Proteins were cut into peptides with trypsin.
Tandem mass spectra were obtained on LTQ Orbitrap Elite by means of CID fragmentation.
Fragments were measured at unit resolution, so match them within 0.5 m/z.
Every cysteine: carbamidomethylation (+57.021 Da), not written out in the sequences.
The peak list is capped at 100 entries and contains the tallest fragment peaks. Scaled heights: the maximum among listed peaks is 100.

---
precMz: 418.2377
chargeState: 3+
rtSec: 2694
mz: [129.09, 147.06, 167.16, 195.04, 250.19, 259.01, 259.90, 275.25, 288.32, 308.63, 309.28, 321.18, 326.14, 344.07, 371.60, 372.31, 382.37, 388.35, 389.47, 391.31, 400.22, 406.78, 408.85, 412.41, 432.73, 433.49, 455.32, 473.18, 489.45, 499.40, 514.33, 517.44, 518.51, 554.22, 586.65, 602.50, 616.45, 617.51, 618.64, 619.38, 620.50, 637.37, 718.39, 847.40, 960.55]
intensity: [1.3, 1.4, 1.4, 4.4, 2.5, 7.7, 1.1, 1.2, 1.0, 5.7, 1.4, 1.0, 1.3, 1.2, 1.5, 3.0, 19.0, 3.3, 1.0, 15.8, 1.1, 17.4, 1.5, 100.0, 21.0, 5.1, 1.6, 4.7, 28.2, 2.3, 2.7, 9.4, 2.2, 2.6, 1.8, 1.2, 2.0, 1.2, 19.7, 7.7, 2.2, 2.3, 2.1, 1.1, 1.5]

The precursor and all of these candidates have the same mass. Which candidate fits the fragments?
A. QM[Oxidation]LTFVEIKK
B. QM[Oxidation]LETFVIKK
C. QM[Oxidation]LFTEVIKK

Candidate A, QM[Oxidation]LTFVEIKK. b and y ions with a match: 13 for A, 10 for B and 11 for C.

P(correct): 99%
Fragment matches:
- y3, 388.35
- y4, 517.44
- y5, 616.45
- y5^2+, 308.63
- y6^2+, 382.37
- y7^2+, 432.73
- y8^2+, 489.45
- b5, 637.37
- y4-18, 499.40
- b3-17, 372.31
- b4-17, 473.18
- b5-18, 619.38
- b6-18, 718.39
- p-18^3+, 412.41
- y3 M+1, 389.47
- y4 M+1, 518.51
- b5-18 M+1, 620.50